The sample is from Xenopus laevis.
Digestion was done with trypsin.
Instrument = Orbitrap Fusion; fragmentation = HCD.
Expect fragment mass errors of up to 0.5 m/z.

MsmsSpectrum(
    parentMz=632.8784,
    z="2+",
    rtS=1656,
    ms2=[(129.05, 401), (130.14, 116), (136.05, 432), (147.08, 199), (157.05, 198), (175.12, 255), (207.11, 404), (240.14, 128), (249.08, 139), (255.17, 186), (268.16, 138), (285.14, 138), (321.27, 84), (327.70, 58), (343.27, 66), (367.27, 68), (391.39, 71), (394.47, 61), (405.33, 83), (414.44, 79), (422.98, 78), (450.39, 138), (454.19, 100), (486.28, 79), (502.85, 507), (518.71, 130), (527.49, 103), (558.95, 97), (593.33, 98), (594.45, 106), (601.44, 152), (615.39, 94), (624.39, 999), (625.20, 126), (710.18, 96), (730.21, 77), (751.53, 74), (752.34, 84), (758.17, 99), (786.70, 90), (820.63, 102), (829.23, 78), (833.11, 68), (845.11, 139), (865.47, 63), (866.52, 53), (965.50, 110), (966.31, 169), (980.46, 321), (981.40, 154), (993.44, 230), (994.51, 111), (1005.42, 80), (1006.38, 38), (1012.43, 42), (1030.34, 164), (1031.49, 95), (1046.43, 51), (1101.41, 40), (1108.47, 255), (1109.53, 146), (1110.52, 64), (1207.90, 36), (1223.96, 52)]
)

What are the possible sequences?
RQPVLSALQPR (0.99)

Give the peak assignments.
a1 (129.05), y1-H2O (157.05), y1 (175.12), b2-NH3 (268.16), b2 (285.14), b5 (594.45), b7 (752.34), a9 (965.50), y9 (980.46), y9 iso1 (981.40), b9 (993.44), b9 iso1 (994.51), y10 (1108.47), y10 iso1 (1109.53)

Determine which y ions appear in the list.
y1, y9 and y10.